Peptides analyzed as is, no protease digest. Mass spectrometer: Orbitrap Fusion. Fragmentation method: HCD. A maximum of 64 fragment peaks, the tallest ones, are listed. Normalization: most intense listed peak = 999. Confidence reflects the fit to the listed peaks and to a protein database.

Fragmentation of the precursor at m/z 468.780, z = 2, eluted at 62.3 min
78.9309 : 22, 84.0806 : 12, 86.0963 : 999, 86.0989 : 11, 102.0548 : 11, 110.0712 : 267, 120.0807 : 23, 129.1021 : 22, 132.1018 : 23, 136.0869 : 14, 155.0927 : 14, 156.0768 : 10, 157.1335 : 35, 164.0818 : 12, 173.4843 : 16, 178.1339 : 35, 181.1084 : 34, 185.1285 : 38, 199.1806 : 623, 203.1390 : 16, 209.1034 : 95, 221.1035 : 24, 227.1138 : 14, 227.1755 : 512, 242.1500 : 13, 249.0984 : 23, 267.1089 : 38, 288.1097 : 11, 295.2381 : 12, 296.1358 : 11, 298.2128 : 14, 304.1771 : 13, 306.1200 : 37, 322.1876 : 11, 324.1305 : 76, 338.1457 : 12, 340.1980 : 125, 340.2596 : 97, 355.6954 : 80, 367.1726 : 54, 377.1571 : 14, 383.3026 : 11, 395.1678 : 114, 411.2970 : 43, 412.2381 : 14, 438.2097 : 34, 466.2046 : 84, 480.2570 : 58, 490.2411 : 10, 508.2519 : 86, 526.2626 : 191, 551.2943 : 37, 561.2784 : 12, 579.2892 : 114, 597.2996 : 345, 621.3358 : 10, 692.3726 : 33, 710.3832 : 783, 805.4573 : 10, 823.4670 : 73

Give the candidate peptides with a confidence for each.
1. LLLAGEHAL [99%]

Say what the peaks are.
L/I immonium	86.0963
E immonium	102.0548
H immonium	110.0712
y1	132.1018
HA-CO internal	181.1084
y2-H2O	185.1285
a2	199.1806
y2	203.1390
HA internal	209.1034
b2	227.1755
LAG internal	242.1500
EH-H2O internal	249.0984
EH internal	267.1089
LLA internal	298.2128
GEH-H2O internal	306.1200
y3-H2O	322.1876
GEH internal	324.1305
EHA internal	338.1457
y3	340.1980
b3	340.2596
y7++	355.6954
a4	383.3026
AGEH internal	395.1678
b4	411.2970
y8++	412.2381
y5-H2O	508.2519
y5	526.2626
y6-H2O	579.2892
y6	597.2996
y7-H2O	692.3726
y7	710.3832
b8	805.4573
y8	823.4670

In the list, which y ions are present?
y1, y2, y3, y5, y6, y7 and y8.

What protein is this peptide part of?
HMG box transcription factor BBX (BBX, Q8WY36), residues 211 to 219.

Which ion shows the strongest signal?
The annotation at m/z 86.0963 is L/I immonium, which stands for the immonium ion of leucine or isoleucine.

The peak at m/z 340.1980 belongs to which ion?
m/z 340.1980 is y3: the last 3 residues (HAL), charge 1+.